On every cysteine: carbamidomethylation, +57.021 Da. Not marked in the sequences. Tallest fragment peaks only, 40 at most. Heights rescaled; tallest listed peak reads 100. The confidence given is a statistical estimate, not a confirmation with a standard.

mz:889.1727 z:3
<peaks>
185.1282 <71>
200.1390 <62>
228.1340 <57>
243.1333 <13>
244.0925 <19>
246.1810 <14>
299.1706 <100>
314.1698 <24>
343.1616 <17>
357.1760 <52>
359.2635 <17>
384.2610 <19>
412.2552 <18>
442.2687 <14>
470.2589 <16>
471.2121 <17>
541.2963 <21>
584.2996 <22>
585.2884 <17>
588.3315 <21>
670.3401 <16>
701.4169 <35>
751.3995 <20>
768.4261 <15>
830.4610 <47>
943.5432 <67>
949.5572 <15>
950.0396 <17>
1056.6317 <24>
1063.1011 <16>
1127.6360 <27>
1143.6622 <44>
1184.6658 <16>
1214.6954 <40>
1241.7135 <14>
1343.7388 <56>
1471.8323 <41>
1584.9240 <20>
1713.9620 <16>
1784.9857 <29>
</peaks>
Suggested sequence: ALNIENIIAEIKEASILELNDLVK [0.99]
Elemental formula: C119H205N29O39; Monoisotopic mass: 2664.4949 Da; Share of listed intensity explained: 89%; Protein match: Large ribosomal subunit protein bL12 (rplL, Q8DUG9); Protein positions: 2-25; Taxon: Streptococcus mutans
Interpreted peaks: b3 at 299.1706, b2 at 185.1282, y8 at 943.5432, int. LN-CO at 200.1390, int. LN at 228.1340, y12 at 1343.7388, int. NIE at 357.1760, y7 at 830.4610, y10 at 1143.6622, y13 at 1471.8323, y11 at 1214.6954, y6 at 701.4169, y16 at 1784.9857, y20^2 at 1127.6360, int. IAE at 314.1698, y9 at 1056.6317, y5 at 588.3315, b5 at 541.2963, y14 at 1584.9240, b7-NH3 at 751.3995, int. EN at 244.0925, a4 at 384.2610, b4 at 412.2552, int. LND at 343.1616, y3 at 359.2635, int. LNIE at 470.2589, y19^2 at 1063.1011, y15 at 1713.9620, b7 at 768.4261, y2 at 246.1810, int. AEIK at 442.2687, int. IE at 243.1333

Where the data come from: The sample is from Streptococcus mutans serotype C. Recorded for this sample: material: cytoplasmic membrane; medium: Terleckyj defined medium; genotype: srtA deletion. Proteolysis was carried out with trypsin. Spectra from Q Exactive HF.